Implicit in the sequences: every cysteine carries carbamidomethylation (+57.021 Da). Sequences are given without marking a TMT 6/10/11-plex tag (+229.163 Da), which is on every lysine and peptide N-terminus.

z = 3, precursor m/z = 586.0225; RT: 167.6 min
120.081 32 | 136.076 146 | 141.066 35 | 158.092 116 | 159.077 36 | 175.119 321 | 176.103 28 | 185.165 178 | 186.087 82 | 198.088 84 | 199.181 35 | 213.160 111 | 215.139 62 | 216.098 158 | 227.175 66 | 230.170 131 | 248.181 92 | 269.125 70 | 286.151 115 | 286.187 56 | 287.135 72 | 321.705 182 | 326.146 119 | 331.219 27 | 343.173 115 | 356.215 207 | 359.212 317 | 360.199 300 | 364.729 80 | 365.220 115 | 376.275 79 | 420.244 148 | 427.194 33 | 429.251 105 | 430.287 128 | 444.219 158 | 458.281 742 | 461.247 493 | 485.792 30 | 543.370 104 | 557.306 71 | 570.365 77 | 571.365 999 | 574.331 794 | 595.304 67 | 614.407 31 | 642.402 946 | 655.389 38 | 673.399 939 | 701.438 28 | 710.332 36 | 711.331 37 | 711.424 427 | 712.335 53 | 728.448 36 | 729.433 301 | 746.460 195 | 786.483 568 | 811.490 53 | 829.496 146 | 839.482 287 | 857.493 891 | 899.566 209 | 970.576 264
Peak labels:
175.119: y1
360.199: y3
461.247: y4
574.331: y5
673.399: y6
786.483: y7
899.566: y8
359.212: b1
458.281: b2
571.365: b3
642.402: b4
729.433: b5
857.493: b6
970.576: b7
158.092: y1-17
286.151: y2-17
343.173: y3-17
444.219: y4-17
557.306: y5-17
655.389: y6-18
711.424: b5-18
839.482: b6-18
331.219: a1
430.287: a2
543.370: a3
614.407: a4
701.438: a5
829.496: a6
141.066: int. AS-18
159.077: int. AS
185.165: int. VL-28
186.087: int. GQ
198.088: int. SQ-18
199.181: int. LL-28
213.160: int. VL
215.139: int. LT
216.098: int. SQ
227.175: int. LL
269.125: int. ASQ-18
287.135: int. ASQ
230.170: intact tag
Best hit: EVLASQLLVLTGQR, 0.99
Modified residues: only the fixed ones
Elemental formula: C75[13C]4H139N20[15N]O23
Theoretical neutral mass: 1755.0457 Da
Mass error: -0.0 ppm
Share of listed intensity explained: 85%
Cleavages seen: 12 of 13
Taxon: Homo sapiens

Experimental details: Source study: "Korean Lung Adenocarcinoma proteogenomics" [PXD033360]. Biological source: Homo sapiens. Experimental condition: material: lung tissue; clinical group: never-smoker lung adenocarcinoma without EGFR or ALK alteration; extract: tryptic peptides, high-pH reversed-phase fraction, global proteome; fraction: 2. The peptides come from proteins digested with trypsin. Instrument and fragmentation method: Q Exactive, HCD.